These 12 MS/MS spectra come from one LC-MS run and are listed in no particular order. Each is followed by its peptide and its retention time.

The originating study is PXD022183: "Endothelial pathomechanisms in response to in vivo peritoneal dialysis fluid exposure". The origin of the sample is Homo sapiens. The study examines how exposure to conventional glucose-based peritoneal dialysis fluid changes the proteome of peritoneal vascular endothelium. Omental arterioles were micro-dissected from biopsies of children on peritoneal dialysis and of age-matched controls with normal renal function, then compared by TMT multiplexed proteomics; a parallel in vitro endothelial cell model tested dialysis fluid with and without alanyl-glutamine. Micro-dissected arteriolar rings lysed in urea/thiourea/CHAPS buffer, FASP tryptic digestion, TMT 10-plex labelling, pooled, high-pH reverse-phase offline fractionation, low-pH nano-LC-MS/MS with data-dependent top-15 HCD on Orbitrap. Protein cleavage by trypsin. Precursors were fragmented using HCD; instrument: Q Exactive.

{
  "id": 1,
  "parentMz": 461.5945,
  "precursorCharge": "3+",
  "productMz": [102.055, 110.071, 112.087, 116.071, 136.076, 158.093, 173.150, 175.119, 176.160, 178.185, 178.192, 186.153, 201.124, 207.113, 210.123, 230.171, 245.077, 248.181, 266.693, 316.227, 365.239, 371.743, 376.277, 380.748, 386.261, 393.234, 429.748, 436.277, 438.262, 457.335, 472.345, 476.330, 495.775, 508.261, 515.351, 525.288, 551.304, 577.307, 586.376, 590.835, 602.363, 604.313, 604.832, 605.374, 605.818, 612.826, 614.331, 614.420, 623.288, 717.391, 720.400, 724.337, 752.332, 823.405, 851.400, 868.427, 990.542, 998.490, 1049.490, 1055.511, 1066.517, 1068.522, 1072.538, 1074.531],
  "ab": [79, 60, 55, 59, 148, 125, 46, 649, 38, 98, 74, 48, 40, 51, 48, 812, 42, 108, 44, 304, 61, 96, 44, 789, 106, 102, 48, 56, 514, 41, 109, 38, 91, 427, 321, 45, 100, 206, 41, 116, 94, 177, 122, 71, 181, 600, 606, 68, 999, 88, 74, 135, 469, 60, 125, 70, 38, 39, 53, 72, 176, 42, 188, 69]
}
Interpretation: (+229.16)-YDDEVK(+229.16)R [0.99]
Fragment annotation: 623.288 is b3, 230.171 is intact tag, 380.748 is y4²⁺, 175.119 is y1, 438.262 is y5²⁺, 752.332 is b4, 508.261 is b2, 515.351 is y2-NH3, 316.227 is y3²⁺, 136.076 is immonium Y, 724.337 is a4, 158.093 is y1-NH3, 851.400 is b5, 604.832 is b6²⁺, 393.234 is b1, 371.743 is y4-H2O²⁺, 495.775 is y6²⁺, 102.055 is immonium E, 614.420 is y3-NH3, 365.239 is a1, 823.405 is a5, 112.087 is immonium R-NH3, 429.748 is y5-NH3²⁺, 266.693 is y2²⁺, 245.077 is internal DE, 457.335 is internal VK(+229.16), 586.376 is internal EVK(+229.16), 990.542 is y6
tR = 38.0 min

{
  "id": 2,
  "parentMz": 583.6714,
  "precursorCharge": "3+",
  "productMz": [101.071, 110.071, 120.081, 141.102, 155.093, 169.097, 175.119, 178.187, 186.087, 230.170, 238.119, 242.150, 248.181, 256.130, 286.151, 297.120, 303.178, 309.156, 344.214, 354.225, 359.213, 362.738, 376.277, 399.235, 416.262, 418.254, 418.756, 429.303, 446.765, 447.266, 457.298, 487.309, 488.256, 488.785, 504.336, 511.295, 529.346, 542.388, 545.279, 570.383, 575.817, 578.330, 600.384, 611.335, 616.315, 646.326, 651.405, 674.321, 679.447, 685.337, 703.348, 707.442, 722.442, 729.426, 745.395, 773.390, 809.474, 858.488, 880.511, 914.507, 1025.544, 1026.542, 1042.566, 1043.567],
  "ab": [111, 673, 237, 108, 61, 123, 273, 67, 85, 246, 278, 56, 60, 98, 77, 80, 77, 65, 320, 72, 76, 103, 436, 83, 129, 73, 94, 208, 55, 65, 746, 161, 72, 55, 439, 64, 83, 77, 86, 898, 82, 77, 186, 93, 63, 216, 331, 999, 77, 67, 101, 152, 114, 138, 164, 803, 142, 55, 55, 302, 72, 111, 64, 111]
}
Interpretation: (+229.16)-NILHQGQEAILQR [0.99]
Fragment annotation: 570.383 is b3, 457.298 is b2, 110.071 is immonium H, 344.214 is b1, 914.507 is y8, 175.119 is y1, 230.170 is intact tag, 429.303 is a2, 600.384 is y5, 707.442 is b4, 729.426 is y6, 416.262 is y3, 101.071 is immonium Q, 186.087 is internal QG, 529.346 is y4, 399.235 is y3-NH3, 286.151 is y2-NH3, 303.178 is y2, 542.388 is a3, 679.447 is a4, 418.254 is b5²⁺, 1025.544 is y9-NH3, 354.225 is b4²⁺, 1042.566 is y9, 242.150 is internal LQ, 446.765 is b6²⁺
Probable second peptide in the scan: (+229.16)-EEGEVPASAFQK(+229.16) [z=3] - 376.277 is y1, 488.256 is b2, 504.336 is y2, 545.279 is b3, 651.405 is y3, 674.321 is b4, 722.442 is y4, 773.390 is b5, 809.474 is y5, 880.511 is y6
tR = 65.2 min

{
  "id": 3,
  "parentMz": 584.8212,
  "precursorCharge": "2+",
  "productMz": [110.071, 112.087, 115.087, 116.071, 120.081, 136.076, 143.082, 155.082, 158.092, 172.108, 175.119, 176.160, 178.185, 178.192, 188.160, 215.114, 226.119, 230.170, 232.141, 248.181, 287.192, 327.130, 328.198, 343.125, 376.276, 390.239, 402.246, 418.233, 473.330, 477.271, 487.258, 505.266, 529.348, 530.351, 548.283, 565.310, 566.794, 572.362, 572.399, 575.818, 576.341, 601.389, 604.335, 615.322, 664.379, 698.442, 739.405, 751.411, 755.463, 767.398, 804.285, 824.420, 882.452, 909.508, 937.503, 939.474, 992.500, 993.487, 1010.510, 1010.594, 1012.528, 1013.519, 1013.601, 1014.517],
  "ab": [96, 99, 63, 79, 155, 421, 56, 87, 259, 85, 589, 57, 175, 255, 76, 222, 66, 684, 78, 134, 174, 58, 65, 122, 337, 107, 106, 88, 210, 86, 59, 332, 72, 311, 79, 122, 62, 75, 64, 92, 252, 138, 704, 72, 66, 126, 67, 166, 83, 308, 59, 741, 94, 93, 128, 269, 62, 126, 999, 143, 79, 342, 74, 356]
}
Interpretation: (+229.16)-GMSVYGLGR [0.99]
Fragment annotation: 824.420 is b6, 604.335 is b4, 230.170 is intact tag, 175.119 is y1, 136.076 is immonium Y, 505.266 is b3, 767.398 is b5, 158.092 is y1-NH3, 576.341 is a4, 215.114 is y2-NH3, 287.192 is b1, 751.411 is y7, 937.503 is b7, 565.310 is y5, 390.239 is a2, 402.246 is y4, 112.087 is immonium R-NH3, 882.452 is y8, 909.508 is a7, 575.818 is precursor-H2O²⁺, 418.233 is b2, 477.271 is a3, 548.283 is y5-NH3, 232.141 is y2, 739.405 is a5, 664.379 is y6, 328.198 is y3-NH3, 487.258 is b3-H2O
tR = 67.3 min

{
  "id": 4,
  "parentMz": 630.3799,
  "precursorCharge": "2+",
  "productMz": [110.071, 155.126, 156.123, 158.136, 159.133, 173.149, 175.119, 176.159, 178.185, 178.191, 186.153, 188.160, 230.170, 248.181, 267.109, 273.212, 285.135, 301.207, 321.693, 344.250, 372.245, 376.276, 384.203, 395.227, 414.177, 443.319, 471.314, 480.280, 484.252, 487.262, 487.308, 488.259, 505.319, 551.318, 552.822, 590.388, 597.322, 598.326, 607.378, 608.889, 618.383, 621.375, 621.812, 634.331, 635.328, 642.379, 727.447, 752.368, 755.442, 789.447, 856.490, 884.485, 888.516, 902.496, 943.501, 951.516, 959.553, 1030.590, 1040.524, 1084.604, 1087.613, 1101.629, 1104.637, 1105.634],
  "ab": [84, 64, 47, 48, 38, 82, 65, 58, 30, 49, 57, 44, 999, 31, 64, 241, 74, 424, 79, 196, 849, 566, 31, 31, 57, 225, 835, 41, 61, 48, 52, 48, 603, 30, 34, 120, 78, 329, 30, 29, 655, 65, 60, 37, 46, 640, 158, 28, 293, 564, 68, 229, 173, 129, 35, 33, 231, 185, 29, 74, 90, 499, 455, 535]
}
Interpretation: (+229.16)-AAVFHEK(+229.16) [0.99]
Fragment annotation: 230.170 is intact tag, 372.245 is b2, 471.314 is b3, 618.383 is b4, 642.379 is y3, 505.319 is y2, 376.276 is y1, 789.447 is y4, 301.207 is b1, 755.442 is b5, 273.212 is a1, 959.553 is y6, 884.485 is b6, 443.319 is a3, 344.250 is a2, 888.516 is y5, 727.447 is a5, 590.388 is a4, 110.071 is immonium H, 285.135 is internal FH, 856.490 is a6, 621.375 is precursor-H2O²⁺, 267.109 is internal HE, 414.177 is internal FHE, 487.308 is y2-H2O, 480.280 is y6²⁺, 395.227 is y4²⁺, 384.203 is internal VFH
tR = 49.5 min

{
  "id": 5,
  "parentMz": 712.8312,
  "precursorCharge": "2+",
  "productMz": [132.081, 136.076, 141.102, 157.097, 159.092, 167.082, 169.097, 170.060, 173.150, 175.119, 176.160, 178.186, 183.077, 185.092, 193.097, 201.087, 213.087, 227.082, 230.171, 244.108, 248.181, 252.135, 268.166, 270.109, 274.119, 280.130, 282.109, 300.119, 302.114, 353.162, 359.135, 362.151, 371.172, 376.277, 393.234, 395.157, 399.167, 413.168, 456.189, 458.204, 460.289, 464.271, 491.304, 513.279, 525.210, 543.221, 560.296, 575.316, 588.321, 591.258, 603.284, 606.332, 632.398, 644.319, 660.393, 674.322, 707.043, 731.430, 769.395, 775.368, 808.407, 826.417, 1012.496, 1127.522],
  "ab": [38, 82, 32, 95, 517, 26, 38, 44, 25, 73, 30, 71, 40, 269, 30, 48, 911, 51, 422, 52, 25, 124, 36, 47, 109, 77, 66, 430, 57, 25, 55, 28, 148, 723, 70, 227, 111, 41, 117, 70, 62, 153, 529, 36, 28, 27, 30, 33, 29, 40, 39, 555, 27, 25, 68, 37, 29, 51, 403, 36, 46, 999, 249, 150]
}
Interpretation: (+42.01)-ASPDWGYDDK(+229.16) [0.99]
Fragment annotation: 826.417 is y5, 213.087 is internal PD, 376.277 is y1, 606.332 is y3, 491.304 is y2, 159.092 is immonium W, 300.119 is internal SPD, 230.171 is intact tag, 769.395 is y4, 185.092 is internal SP, 1012.496 is y6, 395.157 is b4-H2O, 1127.522 is y7, 456.189 is internal PDWG, 399.167 is internal PDW, 274.119 is internal DW-CO, 157.097 is internal SP-CO, 136.076 is immonium Y, 280.130 is b3-H2O, 282.109 is internal SPD-H2O, 302.114 is internal DW, 359.135 is internal DWG, 244.108 is internal WG, 201.087 is b2, 808.407 is y5-H2O, 413.168 is b4, 183.077 is b2-H2O, 588.321 is y3-H2O, 167.082 is internal SP-H2O
tR = 69.5 min

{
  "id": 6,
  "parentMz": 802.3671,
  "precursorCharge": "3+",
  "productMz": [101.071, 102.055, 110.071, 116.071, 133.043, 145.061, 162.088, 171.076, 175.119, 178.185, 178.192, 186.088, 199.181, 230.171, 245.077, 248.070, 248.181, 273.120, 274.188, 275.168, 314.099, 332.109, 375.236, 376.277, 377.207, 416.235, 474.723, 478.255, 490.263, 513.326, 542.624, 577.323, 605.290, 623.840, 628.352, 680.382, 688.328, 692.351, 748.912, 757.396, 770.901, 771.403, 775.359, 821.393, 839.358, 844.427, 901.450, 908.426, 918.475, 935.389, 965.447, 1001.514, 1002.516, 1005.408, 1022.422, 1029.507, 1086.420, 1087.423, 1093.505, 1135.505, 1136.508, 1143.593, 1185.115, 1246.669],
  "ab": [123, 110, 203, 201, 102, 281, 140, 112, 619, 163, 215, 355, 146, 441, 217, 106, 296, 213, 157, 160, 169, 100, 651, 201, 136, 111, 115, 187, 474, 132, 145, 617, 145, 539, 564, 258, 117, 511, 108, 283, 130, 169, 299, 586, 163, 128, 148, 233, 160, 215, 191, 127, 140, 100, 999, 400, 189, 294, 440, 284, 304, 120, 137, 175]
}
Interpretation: (+229.16)-M(+15.99)TVDESGQLISC(+57.02)SM(+15.99)DDTVR [0.99]
Fragment annotation: 1022.422 is y9-CH4SO, 375.236 is y3, 175.119 is y1, 577.323 is b3, 821.393 is b5, 628.352 is b4-CH4SO, 692.351 is b4, 490.263 is y4, 230.171 is intact tag, 1093.505 is b8, 1029.507 is b8-CH4SO, 1136.508 is y10-CH4SO 13C, 775.359 is y7-CH4SO, 1135.505 is y10-CH4SO, 757.396 is b5-CH4SO, 908.426 is b6, 935.389 is y8-CH4SO, 273.120 is internal SGQ, 965.447 is b7, 1086.420 is y9, 478.255 is b2, 314.099 is internal DES-H2O, 839.358 is y7, 274.188 is y2, 901.450 is b7-CH4SO, 605.290 is y5, 377.207 is b1, 513.326 is b3-CH4SO, 844.427 is b6-CH4SO, 101.071 is immonium Q, 688.328 is y6-CH4SO, 102.055 is immonium E, 133.043 is immonium C(cam), 332.109 is internal DES
tR = 59.8 min

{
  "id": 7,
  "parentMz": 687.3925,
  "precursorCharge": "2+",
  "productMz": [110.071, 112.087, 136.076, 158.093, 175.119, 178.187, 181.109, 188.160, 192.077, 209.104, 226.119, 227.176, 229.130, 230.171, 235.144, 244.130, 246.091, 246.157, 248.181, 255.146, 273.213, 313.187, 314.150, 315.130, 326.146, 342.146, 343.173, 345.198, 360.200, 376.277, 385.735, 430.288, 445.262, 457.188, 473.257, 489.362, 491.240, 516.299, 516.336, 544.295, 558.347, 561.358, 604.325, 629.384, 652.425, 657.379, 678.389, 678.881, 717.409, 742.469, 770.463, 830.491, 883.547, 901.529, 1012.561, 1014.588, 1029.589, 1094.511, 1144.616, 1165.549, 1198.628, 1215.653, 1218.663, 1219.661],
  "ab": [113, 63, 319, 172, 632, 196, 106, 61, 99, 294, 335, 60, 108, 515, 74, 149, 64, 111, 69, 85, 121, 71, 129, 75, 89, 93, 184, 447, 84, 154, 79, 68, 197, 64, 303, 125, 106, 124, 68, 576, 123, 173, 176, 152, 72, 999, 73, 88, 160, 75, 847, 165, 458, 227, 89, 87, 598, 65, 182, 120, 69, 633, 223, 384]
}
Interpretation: (+229.16)-DQALILMNAR [0.99]
Fragment annotation: 657.379 is b4, 770.463 is b5, 175.119 is y1, 1029.589 is y9, 544.295 is b3, 230.171 is intact tag, 883.547 is b6, 345.198 is b1, 473.257 is b2, 901.529 is y8, 445.262 is a2, 343.173 is y3-NH3, 604.325 is y5, 158.093 is y1-NH3, 830.491 is y7, 717.409 is y6, 629.384 is a4, 516.299 is a3, 246.157 is y2, 229.130 is y2-NH3, 491.240 is y4, 1012.561 is y9-NH3, 678.881 is precursor-NH3²⁺, 1014.588 is b7, 360.200 is y3, 742.469 is a5, 678.389 is precursor-H2O²⁺, 313.187 is internal QAL, 246.091 is internal MN, 112.087 is immonium R-NH3, 227.176 is internal LI
tR = 79.1 min

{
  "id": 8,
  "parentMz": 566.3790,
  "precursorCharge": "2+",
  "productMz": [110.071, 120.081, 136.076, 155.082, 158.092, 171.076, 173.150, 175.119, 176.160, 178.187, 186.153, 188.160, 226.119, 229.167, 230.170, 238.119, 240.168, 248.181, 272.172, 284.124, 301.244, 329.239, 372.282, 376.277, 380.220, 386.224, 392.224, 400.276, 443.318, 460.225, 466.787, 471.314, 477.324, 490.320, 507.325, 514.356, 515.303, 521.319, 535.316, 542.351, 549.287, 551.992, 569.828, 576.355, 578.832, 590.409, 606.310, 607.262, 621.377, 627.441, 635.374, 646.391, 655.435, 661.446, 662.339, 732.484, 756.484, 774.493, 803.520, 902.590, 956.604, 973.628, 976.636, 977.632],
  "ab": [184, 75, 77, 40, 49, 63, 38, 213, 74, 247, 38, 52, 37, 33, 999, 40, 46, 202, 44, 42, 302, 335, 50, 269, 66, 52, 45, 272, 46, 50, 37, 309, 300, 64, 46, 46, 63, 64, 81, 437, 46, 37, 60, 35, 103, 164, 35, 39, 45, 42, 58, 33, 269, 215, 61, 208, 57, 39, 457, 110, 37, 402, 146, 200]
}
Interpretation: (+229.16)-VAAALTK(+229.16) [0.95]; else (+229.16)-VAAAITK(+229.16) [0.05]
Fragment annotation under the best match: 230.170 is intact tag, 803.520 is y6, 542.351 is b4, 329.239 is b1, 471.314 is b3, 301.244 is a1, 477.324 is y2, 400.276 is b2, 655.435 is b5, 376.277 is y1, 661.446 is y4, 732.484 is y5, 590.409 is y3, 756.484 is b6, 372.282 is a2, 514.356 is a4, 443.318 is a3, 627.441 is a5
tR = 59.9 min

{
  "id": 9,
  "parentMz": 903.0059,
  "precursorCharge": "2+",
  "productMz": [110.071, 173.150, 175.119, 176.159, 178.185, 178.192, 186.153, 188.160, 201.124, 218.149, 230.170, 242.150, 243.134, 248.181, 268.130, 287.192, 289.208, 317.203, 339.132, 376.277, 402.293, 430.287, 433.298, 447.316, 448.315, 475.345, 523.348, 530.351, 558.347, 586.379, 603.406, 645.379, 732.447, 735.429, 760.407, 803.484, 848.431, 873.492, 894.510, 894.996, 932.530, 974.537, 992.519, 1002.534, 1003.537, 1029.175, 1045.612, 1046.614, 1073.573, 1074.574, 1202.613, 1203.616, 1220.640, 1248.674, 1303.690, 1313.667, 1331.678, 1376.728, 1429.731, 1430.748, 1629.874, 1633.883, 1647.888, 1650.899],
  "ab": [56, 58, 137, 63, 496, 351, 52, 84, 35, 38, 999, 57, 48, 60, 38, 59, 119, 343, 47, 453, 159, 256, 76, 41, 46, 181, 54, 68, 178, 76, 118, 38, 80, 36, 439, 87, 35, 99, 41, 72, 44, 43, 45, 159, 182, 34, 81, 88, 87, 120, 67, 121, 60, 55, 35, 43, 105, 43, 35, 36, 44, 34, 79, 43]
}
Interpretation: (+229.16)-SLQSDLEAEQVK(+229.16) [0.99]
Fragment annotation: 230.170 is intact tag, 376.277 is y1, 760.407 is b5, 317.203 is b1, 430.287 is b2, 1003.537 is b7 13C, 475.345 is y2, 558.347 is b3, 1002.534 is b7, 402.293 is a2, 289.208 is a1, 603.406 is y3, 873.492 is b6, 1046.614 is y7 13C, 1073.573 is b8, 803.484 is y5, 1045.612 is y7, 732.447 is y4, 586.379 is y3-NH3, 530.351 is a3, 1202.613 is b9, 242.150 is internal LQ, 243.134 is internal LE, 932.530 is y6, 974.537 is a7, 645.379 is b4, 1429.731 is b11
tR = 71.5 min

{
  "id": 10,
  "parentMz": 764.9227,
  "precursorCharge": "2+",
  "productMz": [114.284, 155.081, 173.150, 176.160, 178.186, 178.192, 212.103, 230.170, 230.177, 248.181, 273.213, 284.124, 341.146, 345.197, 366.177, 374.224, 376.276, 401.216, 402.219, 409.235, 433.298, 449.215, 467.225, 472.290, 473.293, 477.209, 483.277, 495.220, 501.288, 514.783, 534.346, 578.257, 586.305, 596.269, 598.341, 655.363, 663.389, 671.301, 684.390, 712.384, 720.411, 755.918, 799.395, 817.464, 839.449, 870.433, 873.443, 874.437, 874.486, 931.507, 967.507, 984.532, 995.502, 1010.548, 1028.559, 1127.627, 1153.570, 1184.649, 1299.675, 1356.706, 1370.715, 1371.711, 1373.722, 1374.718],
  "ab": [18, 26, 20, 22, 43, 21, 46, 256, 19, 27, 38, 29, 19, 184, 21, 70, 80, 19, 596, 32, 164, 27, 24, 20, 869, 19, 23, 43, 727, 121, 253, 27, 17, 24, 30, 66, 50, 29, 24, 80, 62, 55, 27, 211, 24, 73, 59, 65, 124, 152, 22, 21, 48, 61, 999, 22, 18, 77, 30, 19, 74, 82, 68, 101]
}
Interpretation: (+229.16)-DGVPGGPGETGK(+229.16) [0.99]
Fragment annotation: 1028.559 is y9, 473.293 is a3, 501.288 is b3, 402.219 is b2, 230.170 is intact tag, 534.346 is y3, 817.464 is y6, 345.197 is b1, 433.298 is y2, 931.507 is y8, 874.486 is y7, 514.783 is y9²⁺, 712.384 is b6, 376.276 is y1, 1184.649 is y11, 374.224 is a2, 655.363 is b5, 720.411 is y5, 1010.548 is y9-H2O, 755.918 is precursor-H2O²⁺, 663.389 is y4, 995.502 is b9, 212.103 is internal PGG, 495.220 is internal PGGPGE, 409.235 is y6²⁺, 598.341 is b4, 284.124 is internal PGE, 155.081 is internal PG, 684.390 is a6, 483.277 is b3-H2O, 967.507 is a9, 1127.627 is y10, 366.177 is internal PGGPG, 341.146 is internal GPGE, 1153.570 is b11
tR = 45.9 min

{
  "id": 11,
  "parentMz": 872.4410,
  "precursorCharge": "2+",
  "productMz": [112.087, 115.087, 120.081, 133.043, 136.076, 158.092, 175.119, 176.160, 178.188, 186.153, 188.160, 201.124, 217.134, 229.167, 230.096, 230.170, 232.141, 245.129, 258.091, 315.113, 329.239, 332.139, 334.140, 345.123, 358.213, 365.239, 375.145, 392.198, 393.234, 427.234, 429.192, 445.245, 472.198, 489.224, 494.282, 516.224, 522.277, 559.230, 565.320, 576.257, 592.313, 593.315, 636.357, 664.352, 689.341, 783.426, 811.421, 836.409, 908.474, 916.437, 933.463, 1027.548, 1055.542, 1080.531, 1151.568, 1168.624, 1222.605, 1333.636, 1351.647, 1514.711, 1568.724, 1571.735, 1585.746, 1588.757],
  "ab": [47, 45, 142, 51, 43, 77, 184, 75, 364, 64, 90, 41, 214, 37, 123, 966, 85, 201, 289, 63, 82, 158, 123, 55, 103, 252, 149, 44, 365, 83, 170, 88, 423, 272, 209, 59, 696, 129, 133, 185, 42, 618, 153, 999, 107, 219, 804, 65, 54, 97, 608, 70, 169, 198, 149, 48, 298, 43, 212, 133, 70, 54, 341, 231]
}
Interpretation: (+229.16)-YEAAFPFLSPC(+57.02)GR [0.99]
Fragment annotation: 664.352 is b4, 230.170 is intact tag, 811.421 is b5, 522.277 is b2, 593.315 is b3, 933.463 is y8, 472.198 is y4-NH3, 393.234 is b1, 1222.605 is y11, 258.091 is internal PC(+57.02), 489.224 is y4, 365.239 is a1, 783.426 is a5, 217.134 is internal FP-CO, 1351.647 is y12, 494.282 is a2, 245.129 is internal FP, 1080.531 is y9, 576.257 is y5, 175.119 is y1, 1055.542 is b7, 636.357 is a4, 1151.568 is y10, 375.145 is y3-NH3, 120.081 is immonium F, 565.320 is a3, 559.230 is y5-NH3, 230.096 is internal PC(+57.02)-CO, 689.341 is y6, 358.213 is internal PFL, 916.437 is y8-NH3, 445.245 is internal PFLS, 232.141 is y2, 158.092 is y1-NH3, 1027.548 is a7, 836.409 is y7, 315.113 is internal PC(+57.02)G, 345.123 is internal SPC(+57.02), 908.474 is b6, 133.043 is immonium C(cam), 1168.624 is b8, 112.087 is immonium R-NH3, 392.198 is internal FPF, 1333.636 is y12-H2O, 136.076 is immonium Y, 201.124 is internal LS
tR = 98.2 min

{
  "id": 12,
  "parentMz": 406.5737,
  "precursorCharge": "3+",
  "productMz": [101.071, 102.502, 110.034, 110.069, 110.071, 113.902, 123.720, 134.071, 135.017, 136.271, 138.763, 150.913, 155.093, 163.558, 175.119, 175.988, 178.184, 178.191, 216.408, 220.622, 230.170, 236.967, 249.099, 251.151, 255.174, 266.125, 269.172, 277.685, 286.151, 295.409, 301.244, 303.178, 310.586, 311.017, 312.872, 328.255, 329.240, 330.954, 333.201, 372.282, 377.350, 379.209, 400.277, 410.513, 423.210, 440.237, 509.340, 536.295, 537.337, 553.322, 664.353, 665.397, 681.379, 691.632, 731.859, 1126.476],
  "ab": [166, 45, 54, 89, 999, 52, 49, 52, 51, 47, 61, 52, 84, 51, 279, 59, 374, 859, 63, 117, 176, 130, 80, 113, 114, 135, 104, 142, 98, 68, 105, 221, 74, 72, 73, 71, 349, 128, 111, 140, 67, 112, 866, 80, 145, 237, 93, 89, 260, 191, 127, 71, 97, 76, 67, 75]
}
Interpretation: (+229.16)-VAHQLHQR [0.99]
Fragment annotation: 110.071 is immonium H, 400.277 is b2, 329.240 is b1, 175.119 is y1, 537.337 is b3, 440.237 is y3, 303.178 is y2, 553.322 is y4, 230.170 is intact tag, 101.071 is immonium Q, 423.210 is y3-NH3, 372.282 is a2, 266.125 is internal HQ, 664.353 is y5-NH3, 220.622 is y3²⁺, 251.151 is internal LH, 379.209 is internal HQL, 333.201 is b4²⁺, 301.244 is a1, 269.172 is b3²⁺, 286.151 is y2-NH3, 681.379 is y5, 509.340 is a3, 536.295 is y4-NH3, 665.397 is b4
tR = 21.4 min